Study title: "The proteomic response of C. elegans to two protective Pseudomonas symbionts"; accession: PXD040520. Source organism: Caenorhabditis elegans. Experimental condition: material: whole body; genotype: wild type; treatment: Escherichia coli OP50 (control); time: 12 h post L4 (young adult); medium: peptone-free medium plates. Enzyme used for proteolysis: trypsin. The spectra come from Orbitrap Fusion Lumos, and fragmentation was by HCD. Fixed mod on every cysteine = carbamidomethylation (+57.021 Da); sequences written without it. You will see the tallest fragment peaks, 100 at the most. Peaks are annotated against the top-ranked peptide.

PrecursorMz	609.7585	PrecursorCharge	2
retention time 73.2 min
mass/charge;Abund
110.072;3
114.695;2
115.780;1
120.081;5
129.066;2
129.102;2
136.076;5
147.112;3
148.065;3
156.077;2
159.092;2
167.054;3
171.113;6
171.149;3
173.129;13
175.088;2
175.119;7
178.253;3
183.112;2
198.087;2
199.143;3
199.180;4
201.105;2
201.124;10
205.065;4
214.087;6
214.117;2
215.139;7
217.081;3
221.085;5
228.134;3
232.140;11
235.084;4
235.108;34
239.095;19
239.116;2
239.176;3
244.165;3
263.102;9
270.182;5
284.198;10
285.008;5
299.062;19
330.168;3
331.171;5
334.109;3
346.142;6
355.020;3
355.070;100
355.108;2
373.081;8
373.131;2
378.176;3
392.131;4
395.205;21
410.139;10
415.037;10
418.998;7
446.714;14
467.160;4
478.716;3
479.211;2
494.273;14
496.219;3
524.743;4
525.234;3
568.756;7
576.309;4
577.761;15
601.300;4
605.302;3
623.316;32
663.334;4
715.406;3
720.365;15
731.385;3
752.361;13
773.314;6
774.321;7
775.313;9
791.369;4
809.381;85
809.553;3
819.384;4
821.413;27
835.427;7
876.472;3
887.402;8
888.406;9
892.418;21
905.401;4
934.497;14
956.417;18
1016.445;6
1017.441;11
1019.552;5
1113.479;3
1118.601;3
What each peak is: y1 at 175.119, y2 at 232.140, y3 at 395.205, y4 at 494.273, y5 at 623.316, y6 at 752.361, y7 at 809.381, y8 at 956.417, y8++ at 478.716, b2 at 263.102, b3 at 410.139, b4 at 467.160, y3-NH3 at 378.176, y5-H2O at 605.302, y7-H2O at 791.369, y8-CH4SO at 892.418, y8-CH4SO++ at 446.714, b3-CH4SO at 346.142, b3-H2O at 392.131, a2 at 235.108, p-CH4SO++ at 577.761, int. M(+15.99)GE at 334.109, Imm-F at 120.081, Imm-Y at 136.076
Ranked matches:
1. DFM(+15.99)GEEVYGR: very strong, 99%
PTMs: oxidation on M3
Formula: C52H75N13O19S
Theoretical neutral mass: 1217.5023 Da
Explained intensity: 41%
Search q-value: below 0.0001
Source protein: D-3-phosphoglycerate dehydrogenase (phdh-1, O17626)
Location: 137-146
Organism: Caenorhabditis elegans
Neutral mass: 1217.502 Da
Residues whose order the peaks leave open: D1-F2